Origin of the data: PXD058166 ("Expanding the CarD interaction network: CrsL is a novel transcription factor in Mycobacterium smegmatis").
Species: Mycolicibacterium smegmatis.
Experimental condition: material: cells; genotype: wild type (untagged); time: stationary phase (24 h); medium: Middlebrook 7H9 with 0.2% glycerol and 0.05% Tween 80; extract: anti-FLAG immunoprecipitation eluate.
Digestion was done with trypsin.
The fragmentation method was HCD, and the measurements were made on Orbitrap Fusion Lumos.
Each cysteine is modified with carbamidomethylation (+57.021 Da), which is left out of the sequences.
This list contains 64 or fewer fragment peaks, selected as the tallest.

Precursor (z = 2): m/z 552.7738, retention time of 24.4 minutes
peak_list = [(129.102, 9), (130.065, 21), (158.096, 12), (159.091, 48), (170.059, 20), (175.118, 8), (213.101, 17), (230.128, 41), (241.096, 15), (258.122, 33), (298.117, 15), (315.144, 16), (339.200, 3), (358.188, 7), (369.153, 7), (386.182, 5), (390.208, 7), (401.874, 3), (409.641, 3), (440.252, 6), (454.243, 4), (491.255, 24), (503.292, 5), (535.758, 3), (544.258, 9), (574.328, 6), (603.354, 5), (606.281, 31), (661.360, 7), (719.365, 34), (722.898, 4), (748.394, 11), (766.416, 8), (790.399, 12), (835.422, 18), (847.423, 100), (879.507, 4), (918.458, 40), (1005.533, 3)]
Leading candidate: WAGAIDTNTR
Confidence in the match: very strong, 99%
Modifications: none; Calculated mass: 1103.5360 Da; Precursor mass error: -2.6 ppm; Order not fixed by the main ion series: N8-T9
Fragment assignments: immonium W 159.091, y1+ 175.118, a2+ 230.128, b2+ 258.122, b3+ 315.144, a4+ 358.188, b4+ 386.182, y3+ 390.208, y4+ 491.255, p-NH3++ 544.258, y5+ 606.281, y6+ 719.365, y7+ 790.399, y8+ 847.423, y9+ 918.458
Likely also present: VGLSSSALSQR (2+, m/z 552.80): y4+ 503.292, y5+ 574.328, y6+ 661.360, y7+ 748.394, y8+ 835.422, y10+ 1005.533